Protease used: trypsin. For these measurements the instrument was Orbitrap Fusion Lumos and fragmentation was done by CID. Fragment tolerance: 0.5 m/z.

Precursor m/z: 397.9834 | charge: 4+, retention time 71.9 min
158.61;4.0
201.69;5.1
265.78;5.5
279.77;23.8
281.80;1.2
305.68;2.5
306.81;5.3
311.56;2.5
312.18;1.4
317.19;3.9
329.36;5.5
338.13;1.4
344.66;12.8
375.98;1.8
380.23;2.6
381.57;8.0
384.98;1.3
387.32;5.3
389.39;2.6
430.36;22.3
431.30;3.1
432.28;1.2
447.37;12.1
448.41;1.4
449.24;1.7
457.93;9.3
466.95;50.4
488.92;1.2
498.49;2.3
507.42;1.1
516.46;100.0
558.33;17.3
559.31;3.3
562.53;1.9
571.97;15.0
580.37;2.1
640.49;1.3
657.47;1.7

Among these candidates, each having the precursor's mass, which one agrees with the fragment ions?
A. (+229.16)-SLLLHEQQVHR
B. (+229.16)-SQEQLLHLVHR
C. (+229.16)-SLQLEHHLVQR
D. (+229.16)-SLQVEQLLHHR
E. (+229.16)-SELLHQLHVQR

Candidate D: (+229.16)-SLQVEQLLHHR.

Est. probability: 99%
Assignments: 279.77 -> b3++ | 317.19 -> b1 | 344.66 -> y8+++ | 387.32 -> y9+++ | 430.36 -> b2 | 457.93 -> b6++ or y7-H2O++ | 466.95 -> y7++ | 516.46 -> y8++ | 558.33 -> b3 | 559.31 -> b3 M+1 | 580.37 -> y9++